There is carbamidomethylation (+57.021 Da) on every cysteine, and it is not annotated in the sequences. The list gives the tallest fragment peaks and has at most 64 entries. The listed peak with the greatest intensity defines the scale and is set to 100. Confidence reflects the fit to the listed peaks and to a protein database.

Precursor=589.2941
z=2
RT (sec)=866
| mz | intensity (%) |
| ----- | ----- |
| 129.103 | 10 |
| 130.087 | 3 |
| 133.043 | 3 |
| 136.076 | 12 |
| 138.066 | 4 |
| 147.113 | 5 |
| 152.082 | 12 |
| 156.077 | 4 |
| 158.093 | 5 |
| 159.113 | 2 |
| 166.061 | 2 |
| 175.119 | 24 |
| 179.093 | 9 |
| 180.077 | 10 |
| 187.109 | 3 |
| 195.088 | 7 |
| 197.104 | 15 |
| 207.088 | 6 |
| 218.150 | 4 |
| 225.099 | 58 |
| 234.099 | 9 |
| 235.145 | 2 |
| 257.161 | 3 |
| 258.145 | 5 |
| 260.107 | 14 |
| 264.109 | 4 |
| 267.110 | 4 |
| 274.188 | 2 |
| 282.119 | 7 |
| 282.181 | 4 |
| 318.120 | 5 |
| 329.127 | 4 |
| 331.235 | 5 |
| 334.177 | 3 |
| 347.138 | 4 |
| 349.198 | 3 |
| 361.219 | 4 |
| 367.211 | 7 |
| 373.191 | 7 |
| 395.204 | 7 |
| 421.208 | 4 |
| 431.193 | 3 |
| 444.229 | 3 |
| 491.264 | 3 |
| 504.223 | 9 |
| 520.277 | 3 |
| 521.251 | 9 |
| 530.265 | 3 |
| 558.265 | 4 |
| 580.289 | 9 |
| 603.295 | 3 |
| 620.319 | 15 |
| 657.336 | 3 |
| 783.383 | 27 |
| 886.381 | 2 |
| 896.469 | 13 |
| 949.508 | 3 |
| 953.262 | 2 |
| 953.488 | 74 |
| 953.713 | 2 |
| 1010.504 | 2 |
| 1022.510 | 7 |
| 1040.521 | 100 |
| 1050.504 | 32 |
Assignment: HSGLYVCSVR
How sure: 99%
Molecular formula: C50H80N16O15S; Mass error: +2.3 ppm; Explained intensity: 74%; Bond coverage: 9 of 9; Observed mass: 1176.574 Da; Stretches of unproven order: none
Peak identities:
m/z 133.043: Imm-C(cam)
m/z 136.076: Imm-Y
m/z 158.093: y1-NH3
m/z 159.113: SV-CO internal
m/z 175.119: y1
m/z 187.109: SV internal
m/z 197.104: a2
m/z 207.088: b2-H2O
m/z 225.099: b2
m/z 257.161: y2-NH3
m/z 258.145: SGL internal
m/z 260.107: VC internal
m/z 264.109: b3-H2O
m/z 274.188: y2
m/z 282.119: b3
m/z 329.127: VCS-H2O internal
m/z 334.177: GLY internal
m/z 347.138: VCS internal
m/z 361.219: y3
m/z 367.211: a4
m/z 395.204: b4
m/z 421.208: SGLY internal
m/z 504.223: y4-NH3
m/z 521.251: y4
m/z 558.265: b5
m/z 580.289: parent-H2O(2+)
m/z 603.295: y5-NH3
m/z 620.319: y5
m/z 657.336: b6
m/z 783.383: y6
m/z 886.381: b8-H2O
m/z 896.469: y7
m/z 953.488: y8
m/z 1022.510: y9-H2O
m/z 1040.521: y9

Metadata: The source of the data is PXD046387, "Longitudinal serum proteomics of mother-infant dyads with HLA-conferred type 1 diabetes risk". Source species: Homo sapiens. Serum diluted in 8 M urea, reduced (DTT), alkylated (IAA), trypsin digested, SepPak desalted; 500 ng on EASY-nLC 1200 with 40 cm C18 column, Q Exactive HF, data-dependent top-15 HCD. Experimental condition: material: serum; clinical group: HLA-conferred type 1 diabetes risk; time: time of delivery. Digestion: trypsin. Instrument: Q Exactive HF (fragmentation by HCD).